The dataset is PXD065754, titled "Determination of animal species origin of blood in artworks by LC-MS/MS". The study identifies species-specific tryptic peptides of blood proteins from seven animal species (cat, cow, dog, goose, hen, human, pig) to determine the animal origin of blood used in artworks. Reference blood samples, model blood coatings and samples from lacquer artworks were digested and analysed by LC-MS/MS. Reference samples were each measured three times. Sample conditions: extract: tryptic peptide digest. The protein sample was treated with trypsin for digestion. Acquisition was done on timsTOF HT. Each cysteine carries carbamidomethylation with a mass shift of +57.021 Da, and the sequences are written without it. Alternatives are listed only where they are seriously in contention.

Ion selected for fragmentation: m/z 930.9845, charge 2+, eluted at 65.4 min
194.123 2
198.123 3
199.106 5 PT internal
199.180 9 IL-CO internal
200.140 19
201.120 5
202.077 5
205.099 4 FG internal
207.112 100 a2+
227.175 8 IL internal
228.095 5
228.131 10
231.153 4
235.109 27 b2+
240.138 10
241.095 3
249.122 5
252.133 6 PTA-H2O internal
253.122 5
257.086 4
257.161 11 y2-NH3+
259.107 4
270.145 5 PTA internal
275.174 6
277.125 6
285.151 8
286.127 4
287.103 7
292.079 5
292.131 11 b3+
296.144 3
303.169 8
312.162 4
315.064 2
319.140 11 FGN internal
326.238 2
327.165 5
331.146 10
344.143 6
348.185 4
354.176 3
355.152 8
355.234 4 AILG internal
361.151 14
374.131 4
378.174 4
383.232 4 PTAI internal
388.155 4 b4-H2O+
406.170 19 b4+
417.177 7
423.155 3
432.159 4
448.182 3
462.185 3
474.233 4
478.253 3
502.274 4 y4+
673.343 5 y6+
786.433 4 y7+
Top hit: SFGNLSSPTAILGNPMVR (tentative)